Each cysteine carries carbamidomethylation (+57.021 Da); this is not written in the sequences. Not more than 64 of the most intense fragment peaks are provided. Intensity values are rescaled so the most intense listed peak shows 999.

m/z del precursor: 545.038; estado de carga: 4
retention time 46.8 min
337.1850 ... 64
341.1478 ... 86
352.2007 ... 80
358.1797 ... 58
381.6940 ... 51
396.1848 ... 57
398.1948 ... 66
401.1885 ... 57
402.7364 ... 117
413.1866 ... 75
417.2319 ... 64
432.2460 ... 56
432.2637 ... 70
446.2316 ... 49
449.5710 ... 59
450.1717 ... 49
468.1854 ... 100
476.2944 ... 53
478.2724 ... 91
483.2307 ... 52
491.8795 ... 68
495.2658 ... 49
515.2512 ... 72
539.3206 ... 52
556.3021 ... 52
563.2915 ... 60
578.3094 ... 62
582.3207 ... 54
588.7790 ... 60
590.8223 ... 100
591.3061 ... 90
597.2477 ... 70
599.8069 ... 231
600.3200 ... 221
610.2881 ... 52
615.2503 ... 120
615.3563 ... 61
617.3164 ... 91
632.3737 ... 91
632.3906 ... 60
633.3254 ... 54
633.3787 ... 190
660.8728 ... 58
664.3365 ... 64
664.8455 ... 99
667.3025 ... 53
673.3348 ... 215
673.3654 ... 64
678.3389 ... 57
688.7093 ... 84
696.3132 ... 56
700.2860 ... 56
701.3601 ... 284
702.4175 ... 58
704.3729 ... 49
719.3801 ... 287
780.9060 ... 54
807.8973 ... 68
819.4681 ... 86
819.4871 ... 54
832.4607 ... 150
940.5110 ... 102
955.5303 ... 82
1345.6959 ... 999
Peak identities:
y4	432.26
y6	632.37
y9	955.53
y9(2+)	478.27
y12(2+)	599.81
y13	1345.70
y13(2+)	673.33
b3	358.18
b6	719.38
b7	832.46
y6-17	615.36
y12-17(2+)	591.31
y13-18(2+)	664.34
y13-17(2+)	664.85
b3-17	341.15
b5-18	600.32
b6-18	701.36
b15-18(2+)	807.90
Top candidate: NDKLFTLFGGEHSVSIGSIR
Estimated probability: 0.90
Mods: none | Formula: C97H153N27O30 | Calculated mass: 2176.1277 Da | Bond coverage: 7 of 19 | From protein: Agmatinase (speB, A0A3M7LBE3) | Location: 95-114 | Precursor neutral mass: 2176.123 Da | Order not shown by the fragments: N1-K3, L4-T6, G9-E11, H12-V14, S15-I16, G17-R20

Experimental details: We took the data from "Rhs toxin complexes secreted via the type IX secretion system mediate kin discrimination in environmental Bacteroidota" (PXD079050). The sample under study is from Chryseobacterium nematophagum. Sample details: material: culture supernatant (secreted proteins); genotype: wild type; time: overnight culture; extract: TCA precipitation. The enzyme used for digestion was trypsin. Analysis was carried out on timsTOF HT.